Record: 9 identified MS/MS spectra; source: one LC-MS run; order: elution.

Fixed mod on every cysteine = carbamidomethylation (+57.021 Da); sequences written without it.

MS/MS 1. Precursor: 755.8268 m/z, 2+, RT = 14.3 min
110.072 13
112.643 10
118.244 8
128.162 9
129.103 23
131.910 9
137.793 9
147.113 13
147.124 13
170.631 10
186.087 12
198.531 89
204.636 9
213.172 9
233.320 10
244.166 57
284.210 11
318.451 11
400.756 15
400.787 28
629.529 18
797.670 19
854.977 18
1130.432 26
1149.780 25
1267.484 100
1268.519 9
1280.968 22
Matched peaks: 147.113 = y1 +K, 244.166 = y2 +P, 186.087 = b2 +GQ, 1130.432 = b9, 1267.484 = b10 +H, 129.103 = y1-H2O, 110.072 = Imm-H
ID: GQPCRPCNCHPK
Match confidence: 90%
Elemental formula: C59H95N23O18S3
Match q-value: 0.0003

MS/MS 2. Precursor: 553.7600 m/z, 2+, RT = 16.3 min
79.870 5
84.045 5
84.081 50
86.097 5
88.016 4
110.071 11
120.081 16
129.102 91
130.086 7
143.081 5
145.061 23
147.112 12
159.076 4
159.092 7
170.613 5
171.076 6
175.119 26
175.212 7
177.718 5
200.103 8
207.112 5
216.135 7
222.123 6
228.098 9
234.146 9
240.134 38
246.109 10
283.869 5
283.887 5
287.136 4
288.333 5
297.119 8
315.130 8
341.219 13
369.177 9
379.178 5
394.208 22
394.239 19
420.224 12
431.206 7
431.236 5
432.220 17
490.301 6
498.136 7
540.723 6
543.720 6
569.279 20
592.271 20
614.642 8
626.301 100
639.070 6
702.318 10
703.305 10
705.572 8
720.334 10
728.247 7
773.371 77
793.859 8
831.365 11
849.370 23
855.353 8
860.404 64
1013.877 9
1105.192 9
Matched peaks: 147.112 = y1 +K, 234.146 = y2 +S, 420.224 = y3 +W, 592.271 = y5 +GD, 720.334 = y6 +Q, 849.370 = y7 +E, 129.102 = y1-H2O, 130.086 = y1-NH3, 216.135 = y2-H2O, 702.318 = y6-H2O, 703.305 = y6-NH3, 831.365 = y7-H2O, 240.134 = b2-H2O, 369.177 = b3-H2O, 855.353 = b7-H2O, 297.119 = internal EQG-H2O, 315.130 = internal EQG, 84.045 = Imm-E-H2O, 84.081 = Imm-K-NH3, 159.092 = Imm-W
ID: EKEQGDWSK
Match confidence: 99%
Elemental formula: C47H71N13O18
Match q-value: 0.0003

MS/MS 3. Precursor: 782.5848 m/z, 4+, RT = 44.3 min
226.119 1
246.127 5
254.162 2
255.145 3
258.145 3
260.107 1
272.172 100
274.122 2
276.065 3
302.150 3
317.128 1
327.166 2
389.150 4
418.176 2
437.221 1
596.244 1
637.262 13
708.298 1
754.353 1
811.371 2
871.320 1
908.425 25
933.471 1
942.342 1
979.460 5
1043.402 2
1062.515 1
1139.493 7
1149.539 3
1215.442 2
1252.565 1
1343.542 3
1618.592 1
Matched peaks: 272.172 = y2 +PR, 754.353 = y6, 811.371 = y7 +G, 908.425 = y8 +P, 979.460 = y9 +A, 1139.493 = y10 +C, 1252.565 = y11 +I, 258.145 = b3 +TGV, 418.176 = b4 +C, 254.162 = y2-H2O, 255.145 = y2-NH3, 226.119 = internal APG, 246.127 = internal CI-CO, 260.107 = internal VC, 274.122 = internal CI, 276.065 = internal DC, 302.150 = internal PGF, 317.128 = internal GVC, 389.150 = internal CID, 637.262 = internal PGFYGD
ID: TGVCIDCAHNTAGDKCDICAPGFYGDPR
Match confidence: 90%
Elemental formula: C128H195N39O45S4
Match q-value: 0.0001

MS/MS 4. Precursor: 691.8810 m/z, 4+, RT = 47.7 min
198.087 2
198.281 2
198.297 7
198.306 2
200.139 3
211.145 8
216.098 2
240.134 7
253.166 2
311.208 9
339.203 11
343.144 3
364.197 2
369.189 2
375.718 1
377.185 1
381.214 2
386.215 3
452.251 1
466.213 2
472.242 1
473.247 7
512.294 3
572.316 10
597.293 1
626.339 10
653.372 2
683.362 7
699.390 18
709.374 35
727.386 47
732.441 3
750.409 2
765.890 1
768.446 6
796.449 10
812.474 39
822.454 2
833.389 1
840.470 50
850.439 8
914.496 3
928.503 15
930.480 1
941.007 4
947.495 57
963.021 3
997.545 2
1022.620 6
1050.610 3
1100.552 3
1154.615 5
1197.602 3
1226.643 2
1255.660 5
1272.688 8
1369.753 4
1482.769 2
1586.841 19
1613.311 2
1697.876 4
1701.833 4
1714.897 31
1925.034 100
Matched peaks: 928.503 = y8, 1272.688 = y11 +TSR, 750.409 = y13^2 +NI, 1586.841 = y14 +S, 1714.897 = y15 +Q, 914.496 = y16^2 +I, 1925.034 = y17 +P, 963.021 = y17^2, 512.294 = b4, 626.339 = b5 +N, 727.386 = b6 +T, 364.197 = b6^2, 840.470 = b7 +I, 1050.610 = b9 +PI, 1154.615 = y10-NH3, 1255.660 = y11-NH3, 1482.769 = y13-NH3, 1697.876 = y15-NH3, 253.166 = b2-NH3, 709.374 = b6-H2O, 822.454 = b7-H2O, 699.390 = a6, 812.474 = a7, 198.087 = internal NT-H2O, 211.145 = internal IP, 216.098 = internal NT, 339.203 = internal PIQ
ID: IRNQNTIPIQSNITSRPLATNAWR
Match confidence: 90%
Elemental formula: C119H198N40O36
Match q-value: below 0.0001

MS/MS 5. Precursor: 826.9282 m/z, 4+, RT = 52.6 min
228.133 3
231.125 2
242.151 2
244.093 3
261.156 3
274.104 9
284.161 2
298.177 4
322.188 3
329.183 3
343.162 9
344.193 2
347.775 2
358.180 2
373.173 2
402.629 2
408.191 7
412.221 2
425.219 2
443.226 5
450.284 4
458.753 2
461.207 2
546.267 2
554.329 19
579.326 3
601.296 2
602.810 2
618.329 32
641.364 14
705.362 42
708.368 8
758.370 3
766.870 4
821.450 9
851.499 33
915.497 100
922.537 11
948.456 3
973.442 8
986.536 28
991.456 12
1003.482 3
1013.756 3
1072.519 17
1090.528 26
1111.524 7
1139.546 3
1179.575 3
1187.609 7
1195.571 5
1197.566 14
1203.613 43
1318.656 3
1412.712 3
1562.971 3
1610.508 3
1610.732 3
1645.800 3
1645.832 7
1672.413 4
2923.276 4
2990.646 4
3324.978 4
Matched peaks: 261.156 = y2 +NK, 408.191 = y3 +M(ox), 618.329 = y5 +PL, 705.362 = y6 +S, 915.497 = y8 +PI, 986.536 = y9 +A, 322.188 = b3 +AHI, 991.456 = b9, 1090.528 = b10 +V, 1203.613 = b11 +I, 766.870 = b14^2 +NTN, 1645.832 = b15 +I, 344.193 = y3-CH4SO, 554.329 = y5-CH4SO, 601.296 = y5-NH3, 641.364 = y6-CH4SO, 851.499 = y8-CH4SO, 922.537 = y9-CH4SO, 973.442 = b9-H2O, 1072.519 = b10-H2O, 228.133 = internal IN, 274.104 = internal SGE, 298.177 = internal PIS, 329.183 = internal INT, 358.180 = internal PLM(ox), 373.173 = internal VSGE, 443.226 = internal INTN
ID: AHIEHSTNTVINTNITTVSGEVAPISPLM(ox)NK
Match confidence: 90%
Elemental formula: C141H234N40O49S
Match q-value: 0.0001

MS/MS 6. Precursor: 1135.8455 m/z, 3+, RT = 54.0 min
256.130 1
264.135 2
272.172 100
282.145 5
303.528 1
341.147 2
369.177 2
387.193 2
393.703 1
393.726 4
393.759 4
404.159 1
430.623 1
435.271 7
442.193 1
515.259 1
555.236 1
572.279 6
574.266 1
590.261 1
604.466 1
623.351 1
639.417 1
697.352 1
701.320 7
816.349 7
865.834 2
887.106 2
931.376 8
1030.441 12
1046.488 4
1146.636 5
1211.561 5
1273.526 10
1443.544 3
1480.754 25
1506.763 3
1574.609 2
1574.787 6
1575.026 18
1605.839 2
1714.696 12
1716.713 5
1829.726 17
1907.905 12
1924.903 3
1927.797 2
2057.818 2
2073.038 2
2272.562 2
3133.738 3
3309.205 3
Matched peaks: 272.172 = y2 +PR, 515.259 = y4 +QD, 572.279 = y5 +G, 701.320 = y6 +E, 816.349 = y7 +D, 931.376 = y8 +D, 1030.441 = y9 +V, 1273.526 = y11 +NE, 1714.696 = y15, 404.159 = b4, 590.261 = b6 +VS, 341.147 = internal PDQ, 442.193 = internal PDQT
ID: TMNGVSTSDSLIVPTTSPDQTNEVDDEGQDPR
Match confidence: 90%
Elemental formula: C137H221N39O60S
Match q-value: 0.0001

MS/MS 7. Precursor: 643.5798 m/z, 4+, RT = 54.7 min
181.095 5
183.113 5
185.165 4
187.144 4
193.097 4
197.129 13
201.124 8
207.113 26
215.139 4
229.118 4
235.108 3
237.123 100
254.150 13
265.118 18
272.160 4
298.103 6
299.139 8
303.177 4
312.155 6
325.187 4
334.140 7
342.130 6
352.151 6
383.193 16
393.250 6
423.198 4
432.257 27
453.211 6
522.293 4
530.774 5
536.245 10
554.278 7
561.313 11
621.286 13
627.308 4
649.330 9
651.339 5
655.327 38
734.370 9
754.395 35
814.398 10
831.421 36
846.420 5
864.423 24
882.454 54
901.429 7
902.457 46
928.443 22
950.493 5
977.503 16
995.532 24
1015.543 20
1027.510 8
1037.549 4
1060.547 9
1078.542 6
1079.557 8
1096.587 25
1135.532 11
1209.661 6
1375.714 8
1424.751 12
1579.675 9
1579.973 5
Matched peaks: 303.177 = y2 +QR, 554.278 = y4 +NH, 655.327 = y5 +T, 754.395 = y6 +V, 882.454 = y7 +Q, 995.532 = y8 +I, 1096.587 = y9 +T, 1209.661 = y10 +L, 1424.751 = y12 +SQ, 265.118 = b2 +TY, 352.151 = b3 +S, 1079.557 = y9-NH3, 334.140 = b3-H2O, 237.123 = a2, 183.113 = internal LS-H2O, 187.144 = internal LT-CO, 197.129 = internal PV, 201.124 = internal LS, 207.113 = internal SF-CO, 215.139 = internal LT, 235.108 = internal SF, 312.155 = internal PVD, 453.211 = internal DSHL, 536.245 = internal PVDSH, 649.330 = internal PVDSHL
ID: TYSFPVDSHLSQLTIQVTNHQR
Match confidence: 99%
Elemental formula: C113H175N33O36
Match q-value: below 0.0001

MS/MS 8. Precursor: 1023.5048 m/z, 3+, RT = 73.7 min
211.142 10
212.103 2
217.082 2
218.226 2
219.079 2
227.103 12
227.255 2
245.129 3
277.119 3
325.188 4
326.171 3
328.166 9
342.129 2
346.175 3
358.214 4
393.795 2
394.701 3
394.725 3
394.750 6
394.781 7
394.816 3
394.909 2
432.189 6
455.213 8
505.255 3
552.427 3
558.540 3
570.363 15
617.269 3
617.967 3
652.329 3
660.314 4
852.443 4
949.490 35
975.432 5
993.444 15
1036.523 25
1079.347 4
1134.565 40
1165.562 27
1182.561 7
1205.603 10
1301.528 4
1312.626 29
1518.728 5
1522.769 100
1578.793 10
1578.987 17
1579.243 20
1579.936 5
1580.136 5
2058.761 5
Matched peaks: 505.255 = y4, 652.329 = y5 +F, 852.443 = y7 +SL, 949.490 = y8 +P, 1036.523 = y9 +S, 1165.562 = y10 +E, 1312.626 = y11 +F, 1522.769 = y13 +PI, 993.444 = b8, 975.432 = b8-H2O, 211.142 = internal PI, 217.082 = internal ES, 227.103 = internal PE, 277.119 = internal FE, 326.171 = internal PEV, 358.214 = internal PIF, 455.213 = internal PEVE
ID: VNDCVNKYPEVEVPIFESPSLFLGCR
Match confidence: 90%
Elemental formula: C137H210N34O42S2
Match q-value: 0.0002

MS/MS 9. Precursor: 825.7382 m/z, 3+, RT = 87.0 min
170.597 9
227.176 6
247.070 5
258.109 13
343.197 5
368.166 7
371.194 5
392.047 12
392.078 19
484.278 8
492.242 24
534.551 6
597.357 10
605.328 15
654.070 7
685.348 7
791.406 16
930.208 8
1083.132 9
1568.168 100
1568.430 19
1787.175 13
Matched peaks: 492.242 = y5, 605.328 = y6 +L, 791.406 = y7 +W, 258.109 = b3 +AGE, 371.194 = b4 +L, 484.278 = b5 +I, 597.357 = b6 +L, 343.197 = a4
ID: AGELILLLDDSDENWWLGSNSK
Match confidence: 90%
Elemental formula: C110H167N27O38
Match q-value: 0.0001

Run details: Taxon: Schistosoma mansoni. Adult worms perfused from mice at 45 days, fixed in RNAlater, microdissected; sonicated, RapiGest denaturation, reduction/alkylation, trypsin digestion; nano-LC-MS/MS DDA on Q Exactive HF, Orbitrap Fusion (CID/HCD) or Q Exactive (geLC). Conditions of this sample: material: esophageal fragment; time: adult, 45 days after mouse infection. Digest: trypsin.